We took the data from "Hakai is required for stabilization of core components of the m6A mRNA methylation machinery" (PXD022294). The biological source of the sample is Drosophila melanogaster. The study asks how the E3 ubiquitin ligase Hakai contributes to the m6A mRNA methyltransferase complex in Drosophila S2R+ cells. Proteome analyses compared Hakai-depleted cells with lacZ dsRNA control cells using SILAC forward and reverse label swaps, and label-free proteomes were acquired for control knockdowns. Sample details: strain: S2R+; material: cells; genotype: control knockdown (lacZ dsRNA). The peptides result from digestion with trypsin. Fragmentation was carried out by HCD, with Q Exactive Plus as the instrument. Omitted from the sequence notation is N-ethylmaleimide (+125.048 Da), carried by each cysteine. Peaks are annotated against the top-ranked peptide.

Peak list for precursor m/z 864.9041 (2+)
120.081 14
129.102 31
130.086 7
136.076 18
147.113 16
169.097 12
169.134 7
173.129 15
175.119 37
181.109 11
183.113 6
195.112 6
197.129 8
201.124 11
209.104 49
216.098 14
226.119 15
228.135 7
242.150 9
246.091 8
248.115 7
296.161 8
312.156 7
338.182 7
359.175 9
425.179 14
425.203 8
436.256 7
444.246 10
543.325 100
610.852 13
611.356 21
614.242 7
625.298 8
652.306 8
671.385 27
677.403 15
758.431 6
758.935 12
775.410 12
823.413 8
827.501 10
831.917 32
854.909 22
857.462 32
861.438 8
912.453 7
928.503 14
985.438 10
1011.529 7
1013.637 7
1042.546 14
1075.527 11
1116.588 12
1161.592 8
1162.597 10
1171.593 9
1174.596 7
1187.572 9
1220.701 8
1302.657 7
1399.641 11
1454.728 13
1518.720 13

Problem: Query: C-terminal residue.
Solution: R = arginine.

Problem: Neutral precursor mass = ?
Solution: The calculation (m/z − 1.00728) × 2 returns 1727.794 Da.

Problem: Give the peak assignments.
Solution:
173.129 → a2
175.119 → y1
183.113 → b2-H2O
201.124 → b2
312.156 → b3-H2O
543.325 → y5
671.385 → y6
857.462 → y7
928.503 → y8
1042.546 → y9
1171.593 → y10
1399.641 → y11

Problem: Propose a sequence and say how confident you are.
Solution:
1) LSECENAWQPGTLR: very high

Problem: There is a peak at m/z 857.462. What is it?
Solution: What appears at m/z 857.462 is y7, namely the last 7 residues (WQPGTLR), charge 1+.

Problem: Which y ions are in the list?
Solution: y1, y5, y6, y7, y8, y9, y10 and y11.

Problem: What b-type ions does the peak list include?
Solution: b2.